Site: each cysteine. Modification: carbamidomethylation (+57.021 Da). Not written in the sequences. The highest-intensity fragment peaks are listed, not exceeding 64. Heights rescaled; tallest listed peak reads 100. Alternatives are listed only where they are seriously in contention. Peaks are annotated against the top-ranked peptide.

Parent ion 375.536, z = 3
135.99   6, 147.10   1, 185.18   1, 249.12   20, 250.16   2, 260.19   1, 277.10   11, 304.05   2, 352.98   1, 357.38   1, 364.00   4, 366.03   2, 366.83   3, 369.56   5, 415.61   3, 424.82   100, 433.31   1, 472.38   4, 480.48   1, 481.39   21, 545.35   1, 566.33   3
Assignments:
- 424.82: y7++
- 481.39: y8++
- 249.12: a2
- 277.10: b2
- 369.56: precursor-H2O+++
- 472.38: y8-H2O++
- 364.00: b3
- 415.61: y7-H2O++
Best hit: YLSSLKEER - 0.99
Chemical formula: C49H81N13O17
Calculated monoisotopic mass: 1123.5873 Da
Share of listed intensity explained: 86%
From protein: 6-phosphogluconate dehydrogenase, NAD(+)-dependent, decarboxylating (gntZ, P12013)
Location: 287-295
Taxon: Bacillus subtilis
Observed mass: 1123.586 Da

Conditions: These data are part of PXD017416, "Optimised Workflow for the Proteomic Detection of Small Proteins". The sample was obtained from Bacillus subtilis subsp. subtilis str. 168. Recorded for this sample: strain: 168 trp+; material: cells; extract: trypsin digest; method: LTQ Orbitrap Elite, CID. The digest was prepared with trypsin. The data were collected using CID fragmentation. Fragment tolerance: 0.5 m/z.